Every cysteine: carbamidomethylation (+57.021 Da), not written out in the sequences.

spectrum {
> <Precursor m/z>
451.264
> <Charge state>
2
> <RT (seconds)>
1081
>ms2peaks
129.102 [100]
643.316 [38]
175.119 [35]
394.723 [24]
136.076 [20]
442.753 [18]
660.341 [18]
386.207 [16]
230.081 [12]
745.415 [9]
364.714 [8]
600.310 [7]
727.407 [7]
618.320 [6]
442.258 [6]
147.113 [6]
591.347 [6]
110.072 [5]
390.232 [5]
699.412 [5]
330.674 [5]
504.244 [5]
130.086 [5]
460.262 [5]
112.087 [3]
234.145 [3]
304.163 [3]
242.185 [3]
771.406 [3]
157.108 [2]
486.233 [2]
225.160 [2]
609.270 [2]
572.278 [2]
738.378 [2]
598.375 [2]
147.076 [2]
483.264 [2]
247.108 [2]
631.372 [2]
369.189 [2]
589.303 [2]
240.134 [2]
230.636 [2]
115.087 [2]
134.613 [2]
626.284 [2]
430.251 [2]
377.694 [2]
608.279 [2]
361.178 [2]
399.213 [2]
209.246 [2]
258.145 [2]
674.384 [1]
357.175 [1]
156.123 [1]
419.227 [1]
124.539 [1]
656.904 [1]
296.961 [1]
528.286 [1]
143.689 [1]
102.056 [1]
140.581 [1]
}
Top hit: LKAERER
Reliability: probable
Elemental formula: C37H68N14O12; Monoisotopic mass: 900.5141 Da; Backbone bonds with an ion: 6 of 6; Precursor neutral mass: 900.513 Da; Order not fixed by the main ion series: none
Fragment ions:
643.32	y(5)-NH3
175.12	y(1)
394.72	y(6)++
442.75	prec-NH3++
660.34	y(5)
386.21	y(6)-NH3++
727.41	b(6)
442.26	b(4)
699.41	a(6)
330.67	y(5)++
460.26	y(3)
112.09	immonium R-NH3
304.16	y(2)
242.19	b(2)
771.41	y(6)-NH3
157.11	y(1)-H2O
486.23	int AERE
225.16	b(2)-NH3
572.28	y(4)-NH3
598.38	b(5)
589.30	y(4)
102.06	immonium E

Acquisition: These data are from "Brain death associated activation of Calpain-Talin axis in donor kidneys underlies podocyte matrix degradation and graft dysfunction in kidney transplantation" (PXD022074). organism=Homo sapiens. Sample details: run type: fraction series; material: kidney cortex biopsy, pooled; fraction: gel slice 14. Protease: trypsin. Instrument of acquisition: Q Exactive HF.